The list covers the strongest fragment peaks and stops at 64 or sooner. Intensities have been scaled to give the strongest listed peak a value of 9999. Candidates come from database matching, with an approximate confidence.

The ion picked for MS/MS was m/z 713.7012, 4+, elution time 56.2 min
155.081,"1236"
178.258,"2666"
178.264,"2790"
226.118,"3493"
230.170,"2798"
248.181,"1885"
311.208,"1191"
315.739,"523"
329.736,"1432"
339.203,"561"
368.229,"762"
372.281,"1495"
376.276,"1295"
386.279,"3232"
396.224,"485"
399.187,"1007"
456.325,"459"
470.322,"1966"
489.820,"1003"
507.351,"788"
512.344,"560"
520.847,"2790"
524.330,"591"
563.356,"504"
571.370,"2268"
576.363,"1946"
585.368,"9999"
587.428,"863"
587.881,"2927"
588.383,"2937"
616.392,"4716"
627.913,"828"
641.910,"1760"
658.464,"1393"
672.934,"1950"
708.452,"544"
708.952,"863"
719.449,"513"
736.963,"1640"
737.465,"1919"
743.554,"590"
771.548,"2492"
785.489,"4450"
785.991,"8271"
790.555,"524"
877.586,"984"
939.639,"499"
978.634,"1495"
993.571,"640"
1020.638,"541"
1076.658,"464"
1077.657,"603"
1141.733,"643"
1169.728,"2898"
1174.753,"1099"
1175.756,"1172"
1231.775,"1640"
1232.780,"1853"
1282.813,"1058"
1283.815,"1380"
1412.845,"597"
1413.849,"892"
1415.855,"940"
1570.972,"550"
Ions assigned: {"int PG": 155.081, "int PGA": 226.118, "tag ion": 230.170, "b2++": 329.736, "int IPGA": 339.203, "y1": 376.276, "b3++": 386.279, "int PGALG": 396.224, "int PATE": 399.187, "b5++": 470.322, "y5++": 489.820, "b6++": 520.847, "b7-H2O++": 576.363, "b7++": 585.368, "b1": 587.428, "y7++": 587.881, "y7++ 13C": 588.383, "y8++": 616.392, "b8++": 641.910, "b2": 658.464, "y9++": 672.934, "y10++": 708.452, "y10++ 13C": 708.952, "y11++": 736.963, "y11++ 13C": 737.465, "a3": 743.554, "b3": 771.548, "y12++": 785.489, "y12++ 13C": 785.991, "y3": 790.555, "y4": 877.586, "b5": 939.639, "y5": 978.634, "a7": 1141.733, "b7": 1169.728, "y7": 1174.753, "y7 13C": 1175.756, "y8": 1231.775, "y8 13C": 1232.780, "b8": 1282.813, "b8 13C": 1283.815}
Candidate sequences:
- (tmt)-K(tmt)ALPATEIPGALGPVTSGK(tmt)K(tmt) (99%)
Mods: a TMT 6/10/11-plex tag on the N-terminus, a TMT 6/10/11-plex tag on K1, a TMT 6/10/11-plex tag on K19 and a TMT 6/10/11-plex tag on K20
Precursor error: +1.4 ppm
Matched intensity: 79%
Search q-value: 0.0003
Source protein: Ribosomal L1 domain-containing protein 1 (Rsl1d1, G3GWL7)
Position in protein: 387-406
Observed mass: 2850.776 Da
Residues whose order the peaks leave open: P4-A5, P14-V15, G18-K19

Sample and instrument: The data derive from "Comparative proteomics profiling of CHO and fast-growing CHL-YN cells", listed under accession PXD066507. The analysed material came from Cricetulus griseus. Sample details: tmt channels: CHO-K1-IgG cells, CHL-YN-IgG cells, lung tissue (triplicates); fraction: 23. The peptides come from proteins digested with trypsin. Mass spectrometer: Orbitrap Fusion Lumos. Fragmentation method: HCD.